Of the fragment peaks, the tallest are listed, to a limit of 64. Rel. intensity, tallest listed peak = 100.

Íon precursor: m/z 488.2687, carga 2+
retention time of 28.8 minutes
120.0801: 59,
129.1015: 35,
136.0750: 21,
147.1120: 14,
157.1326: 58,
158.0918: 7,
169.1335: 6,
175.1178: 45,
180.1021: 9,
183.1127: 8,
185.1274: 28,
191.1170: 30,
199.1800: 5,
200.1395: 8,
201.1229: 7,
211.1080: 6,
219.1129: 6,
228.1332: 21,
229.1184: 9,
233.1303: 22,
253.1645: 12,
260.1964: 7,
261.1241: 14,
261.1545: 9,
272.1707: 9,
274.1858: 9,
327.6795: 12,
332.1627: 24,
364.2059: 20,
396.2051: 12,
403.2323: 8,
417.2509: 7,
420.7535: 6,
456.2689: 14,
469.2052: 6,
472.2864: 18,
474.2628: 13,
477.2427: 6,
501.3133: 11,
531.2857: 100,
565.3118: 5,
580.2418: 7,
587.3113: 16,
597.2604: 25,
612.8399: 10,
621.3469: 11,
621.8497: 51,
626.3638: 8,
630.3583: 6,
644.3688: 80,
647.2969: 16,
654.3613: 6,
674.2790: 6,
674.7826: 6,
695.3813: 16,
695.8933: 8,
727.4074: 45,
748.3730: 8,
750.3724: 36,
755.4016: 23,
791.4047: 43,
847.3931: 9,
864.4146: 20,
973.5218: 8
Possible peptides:
1) ALM(+15.99)IGAVER	secure
Mass error: +1.0 ppm
Explained intensity: 45%
Cleavages seen: 6 of 8
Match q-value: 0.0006
Source protein: Splicing factor 3B subunit 3 (teg-4, O44985)
Observed mass: 974.523 Da
Fragment ions: 175.1178 -> y1, 403.2323 -> y3, 474.2628 -> y4, 531.2857 -> y5, 644.3688 -> y6, 791.4047 -> y7, 396.2051 -> y7²⁺, 185.1274 -> b2, 332.1627 -> b3, 158.0918 -> y1-NH3, 626.3638 -> y6-H2O, 727.4074 -> y7-CH4SO, 364.2059 -> y7-CH4SO²⁺, 654.3613 -> b7-H2O, 157.1326 -> a2, 456.2689 -> precursor-CH4SO²⁺, 228.1332 -> internal GAV

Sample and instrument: Biological source: Caenorhabditis elegans. The proteins underwent trypsin digestion. Fragment spectra were generated by HCD and measured on Orbitrap Exploris 480.